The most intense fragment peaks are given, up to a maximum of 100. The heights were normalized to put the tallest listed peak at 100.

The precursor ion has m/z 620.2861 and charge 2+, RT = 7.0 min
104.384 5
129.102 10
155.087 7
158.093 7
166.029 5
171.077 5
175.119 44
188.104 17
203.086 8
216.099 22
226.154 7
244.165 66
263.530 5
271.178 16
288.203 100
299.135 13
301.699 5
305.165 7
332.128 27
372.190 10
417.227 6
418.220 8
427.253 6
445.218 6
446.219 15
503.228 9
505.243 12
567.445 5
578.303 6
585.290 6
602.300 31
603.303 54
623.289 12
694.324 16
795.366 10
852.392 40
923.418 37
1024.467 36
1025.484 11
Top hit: NTTAGTASEMTR
Assignment confidence: very high
Molecular formula: C47H82N16O21S
Theoretical neutral mass: 1238.5561 Da
Share of listed intensity explained: 35%
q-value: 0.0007
Identified fragments: 158.093: y1-NH3 | 175.119: y1 | 188.104: a2 | 216.099: b2 | 299.135: b3-H2O | 623.289: y5 | 694.324: y6 | 795.366: y7 | 852.392: y8 | 923.418: y9 | 1024.467: y10

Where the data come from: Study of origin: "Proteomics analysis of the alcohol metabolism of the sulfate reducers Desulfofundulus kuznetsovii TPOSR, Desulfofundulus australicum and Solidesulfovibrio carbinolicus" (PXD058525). Recorded for this sample: organism: Desulfofundulus kuznetsovii; strain: TPOSR; material: cells; genotype: wild type; treatment: electron donor: butanol; dose: 5 mM; medium: sulfate basal medium with cobalt and vitamin B12; time: mid-exponential phase; setting: 55 °C. The proteins underwent trypsin digestion. Acquisition: HCD on Orbitrap Exploris 480.